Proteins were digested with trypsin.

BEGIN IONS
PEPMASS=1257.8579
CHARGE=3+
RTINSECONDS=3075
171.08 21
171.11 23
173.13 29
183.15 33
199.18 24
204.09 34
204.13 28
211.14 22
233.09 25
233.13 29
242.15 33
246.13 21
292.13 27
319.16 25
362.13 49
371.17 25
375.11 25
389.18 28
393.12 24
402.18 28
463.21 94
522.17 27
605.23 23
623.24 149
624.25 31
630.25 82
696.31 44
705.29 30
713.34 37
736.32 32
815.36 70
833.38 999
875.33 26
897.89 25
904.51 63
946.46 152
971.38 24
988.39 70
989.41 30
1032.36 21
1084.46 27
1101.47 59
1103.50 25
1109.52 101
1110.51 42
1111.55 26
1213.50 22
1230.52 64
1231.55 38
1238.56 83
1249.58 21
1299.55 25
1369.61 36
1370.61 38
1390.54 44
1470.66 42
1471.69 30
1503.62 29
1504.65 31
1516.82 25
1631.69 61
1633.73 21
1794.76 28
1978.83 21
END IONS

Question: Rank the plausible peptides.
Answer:
  ILQDNEC[Carbamidomethyl]DIEC[Carbamidomethyl]LQYSEMC[Carbamidomethyl]TMEYIPLC[Carbamidomethyl]GSDGK | 99%

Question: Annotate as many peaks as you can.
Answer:
- int(IP-28), 183.15
- a2, 199.18
- y2, 204.13
- int(IP), 211.14
- int(TM), 233.09
- int(LQ), 242.15
- int(QY), 292.13
- y3, 319.16
- int(TME), 362.13
- int(PLC[Carbamidomethyl]), 371.17
- int(MC[Carbamidomethyl]T-18), 375.11
- int(MC[Carbamidomethyl]T), 393.12
- int(C[Carbamidomethyl]LQ), 402.18
- y5, 463.21
- int(EMC[Carbamidomethyl]T), 522.17
- y6-18, 605.23
- y6, 623.24
- int(PLC[Carbamidomethyl]GSD), 630.25
- b6-17, 696.31
- b6, 713.34
- y7, 736.32
- y8-18, 815.36
- y8, 833.38
- y9, 946.46
- b8-17, 971.38
- b8, 988.39
- y17^2, 989.41
- b9-17, 1084.46
- b9, 1101.47
- y10, 1109.52
- b10-17, 1213.50
- b10, 1230.52
- y11, 1238.56
- y12, 1369.61
- y12 M+1, 1370.61
- b11, 1390.54
- y13, 1470.66
- b12, 1503.62
- b13, 1631.69
- b14, 1794.76